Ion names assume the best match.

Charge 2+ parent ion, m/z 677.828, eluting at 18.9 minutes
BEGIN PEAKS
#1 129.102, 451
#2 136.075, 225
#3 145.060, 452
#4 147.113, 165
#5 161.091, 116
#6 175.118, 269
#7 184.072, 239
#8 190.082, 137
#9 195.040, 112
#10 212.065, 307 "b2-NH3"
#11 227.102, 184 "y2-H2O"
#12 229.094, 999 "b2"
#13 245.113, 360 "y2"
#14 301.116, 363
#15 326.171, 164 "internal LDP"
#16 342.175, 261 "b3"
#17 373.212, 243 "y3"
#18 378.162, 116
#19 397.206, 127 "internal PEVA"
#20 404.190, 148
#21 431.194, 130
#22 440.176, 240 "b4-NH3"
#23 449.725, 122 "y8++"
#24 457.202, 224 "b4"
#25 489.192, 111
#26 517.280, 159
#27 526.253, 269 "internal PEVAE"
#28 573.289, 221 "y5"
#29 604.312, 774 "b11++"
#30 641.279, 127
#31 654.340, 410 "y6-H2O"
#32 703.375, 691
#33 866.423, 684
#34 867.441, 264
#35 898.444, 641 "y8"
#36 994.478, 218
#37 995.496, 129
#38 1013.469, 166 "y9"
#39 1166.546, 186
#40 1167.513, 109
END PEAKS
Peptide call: NNLDPEVAEKPE
Conf.: secure, 99%
Monoisotopic mass: 1353.6412 Da; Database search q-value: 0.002; Taxon: Bacillus subtilis; Observed mass: 1353.641 Da; Termini: one end was not made by the enzyme; Residues the ladder does not order: P5-V7, A8-E9

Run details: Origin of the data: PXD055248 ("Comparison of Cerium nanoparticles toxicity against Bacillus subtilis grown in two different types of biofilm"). The sample comes from Bacillus subtilis. The study compares the proteome of Bacillus subtilis grown in two biofilm modes, pellicle biofilm and swarming, and the bacterial response to cerium oxide and SiO2 nanoparticles at high and low concentrations in each mode. Shotgun proteomics was used to find differences linked to growth mode, such as sporulation, and to nanoparticle exposure, such as iron homeostasis. The sample: strain: NCIB3610. Protein digestion was performed with trypsin. For these measurements the instrument was Q Exactive.